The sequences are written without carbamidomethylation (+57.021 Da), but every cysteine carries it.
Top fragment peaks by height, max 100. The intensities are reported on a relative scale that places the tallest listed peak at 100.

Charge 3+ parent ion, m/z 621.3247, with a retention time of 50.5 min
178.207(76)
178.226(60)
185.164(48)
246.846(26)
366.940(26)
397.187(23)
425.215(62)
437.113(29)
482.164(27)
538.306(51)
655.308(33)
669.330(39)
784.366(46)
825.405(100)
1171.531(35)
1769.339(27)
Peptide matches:
1. LVK[GG]VHGGTTADMIYSR (prob. 90%)
Modified residues: a diglycine remnant of ubiquitin on K3 | Monoisotopic mass: 1860.9516 Da | Mass error: +0.4 ppm | Matched intensity: 54% | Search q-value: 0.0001 | Source protein: E3 ubiquitin-protein ligase RNF213 (RNF213, Q63HN8) | Residues: 2448-2463 | Species: Homo sapiens | Order not shown by the fragments: L1-V2, K3-H5, G6-A10, Y14-R16
Peaks accounted for: 185.164 -> a2; 425.215 -> y3; 538.306 -> y4; 669.330 -> y5; 784.366 -> y6; 825.405 -> y14^2; 1171.531 -> y11

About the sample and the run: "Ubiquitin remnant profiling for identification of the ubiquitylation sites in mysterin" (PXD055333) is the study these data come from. Source organism: Homo sapiens. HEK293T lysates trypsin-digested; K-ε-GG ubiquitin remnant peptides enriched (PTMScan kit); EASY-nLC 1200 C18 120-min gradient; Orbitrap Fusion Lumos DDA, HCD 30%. Sample conditions: strain: HEK293T; material: cells; genotype: mysterin RING finger and RZ finger mutant (H4014N/H4509A) overexpression; extract: K-ε-GG ubiquitin remnant peptide enrichment. Proteins were subjected to digestion with trypsin. The fragmentation method was HCD, and the measurements were made on Orbitrap Fusion Lumos.